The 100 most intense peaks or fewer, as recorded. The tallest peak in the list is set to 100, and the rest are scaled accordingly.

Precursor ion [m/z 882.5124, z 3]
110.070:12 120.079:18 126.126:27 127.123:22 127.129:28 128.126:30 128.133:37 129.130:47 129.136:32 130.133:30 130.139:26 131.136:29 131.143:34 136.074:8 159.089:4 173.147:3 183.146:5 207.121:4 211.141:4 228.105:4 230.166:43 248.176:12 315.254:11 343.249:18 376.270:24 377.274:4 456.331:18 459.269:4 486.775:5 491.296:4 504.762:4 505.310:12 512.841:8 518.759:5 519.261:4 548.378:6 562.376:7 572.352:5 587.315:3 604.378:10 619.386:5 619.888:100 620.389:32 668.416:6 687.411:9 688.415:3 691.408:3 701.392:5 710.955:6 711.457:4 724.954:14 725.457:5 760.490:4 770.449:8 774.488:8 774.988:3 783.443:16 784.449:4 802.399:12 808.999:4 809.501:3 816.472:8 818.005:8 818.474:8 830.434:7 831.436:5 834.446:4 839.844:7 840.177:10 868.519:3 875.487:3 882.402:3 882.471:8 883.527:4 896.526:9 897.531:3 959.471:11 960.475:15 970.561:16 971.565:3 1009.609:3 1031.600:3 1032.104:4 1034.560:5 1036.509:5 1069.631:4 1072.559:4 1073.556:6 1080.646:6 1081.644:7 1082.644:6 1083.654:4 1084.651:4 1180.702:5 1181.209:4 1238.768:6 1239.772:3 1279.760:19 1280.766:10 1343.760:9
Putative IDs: {"[TMT6plex]-ILPNK[TMT6plex]VDPLVSLM[Oxidation]M[Oxidation]VEK[TMT6plex]": "firm"}
Modifications: a TMT 6/10/11-plex tag on the N-terminus, a TMT 6/10/11-plex tag on K5, oxidation on M13, oxidation on M14 and a TMT 6/10/11-plex tag on K17
Elemental formula: C111[13C]12H212N23[15N]3O32S2
Bond coverage: 12 of 16
Order not shown by the fragments: P3-K5, L12-M14
Peak annotations: b7++ 619.89, reporter ion 129.13, whole tag 230.17, reporter ion 128.13, reporter ion 131.14, reporter ion 129.14, b7++ isotope 620.39, reporter ion 128.13, reporter ion 130.13, reporter ion 131.14, reporter ion 127.13, reporter ion 126.13, reporter ion 130.14, y1+ 376.27, reporter ion 127.12, b2+ 456.33, b1+ 343.25, internal-PNK[TMT6plex]VD 783.44, b9++ 724.95, y2+ 505.31, a1+ 315.25, y3+ 604.38, y4-CH4SO+ 687.41, y10-CH4SO+ 1343.76, b11++ 818.01, b10++ 774.49, b5++ 512.84, b6++ 562.38, b7+ 1238.77, b8++ 668.42, y7-CH4SO+ 1034.56, internal-K[TMT6plex]VD 572.35, b9++ isotope 725.46, b11-H2O++ 809.00, internal-PNK[TMT6plex]VD isotope 784.45, y5-CH4SO+ 834.45, y1+ isotope 377.27, b10++ isotope 774.99, b11-H2O++ isotope 809.50, b7+ isotope 1239.77, y4-CH4SO+ isotope 688.42

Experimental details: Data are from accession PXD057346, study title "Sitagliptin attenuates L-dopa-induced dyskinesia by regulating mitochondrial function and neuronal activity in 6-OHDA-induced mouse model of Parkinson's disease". The sample was sourced from Mus musculus. The protease used was trypsin. These are HCD spectra acquired on Orbitrap Exploris 240.